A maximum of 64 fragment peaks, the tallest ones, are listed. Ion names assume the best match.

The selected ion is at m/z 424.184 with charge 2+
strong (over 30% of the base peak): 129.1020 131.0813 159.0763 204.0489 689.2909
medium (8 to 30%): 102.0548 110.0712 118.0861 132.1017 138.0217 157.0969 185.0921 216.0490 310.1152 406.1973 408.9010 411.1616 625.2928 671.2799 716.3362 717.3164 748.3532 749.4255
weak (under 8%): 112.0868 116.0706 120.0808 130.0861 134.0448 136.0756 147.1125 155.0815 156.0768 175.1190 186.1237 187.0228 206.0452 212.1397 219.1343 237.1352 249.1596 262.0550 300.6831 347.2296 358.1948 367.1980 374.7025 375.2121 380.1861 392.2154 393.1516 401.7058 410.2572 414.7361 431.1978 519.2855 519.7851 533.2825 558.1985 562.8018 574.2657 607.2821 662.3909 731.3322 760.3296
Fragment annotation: y(1) +L = 132.1017; y(3) +TM[Oxidation] = 380.1861; y(5) +GH = 574.2657; y(6) +D = 689.2909; y(7) +A = 760.3296; b(2) +SA = 159.0763; y(6)-CH4SO = 625.2928; y(6)-H2O = 671.2799; a(2) = 131.0813; int DGH = 310.1152; int DGHT = 411.1616; imm(H) = 110.0712
Peptide call: SADGHTM[Oxidation]L
Certainty: 99%
Close rivals: none
Share of listed intensity explained: 37%
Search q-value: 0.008
Protein: Transducin beta-like protein 3 (TBL3, Q12788)
Position in protein: 204-211
Residues the ladder does not order: G4-H5, T6-M7

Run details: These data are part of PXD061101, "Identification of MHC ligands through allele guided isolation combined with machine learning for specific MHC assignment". The sample was obtained from Homo sapiens. Sample details: strain: LP-1; material: cell line MHC class I immunopeptides; extract: 20% acetonitrile C18 elution. No protease digestion was performed before the peptides were measured. Acquisition details: instrument Q Exactive, fragmentation HCD.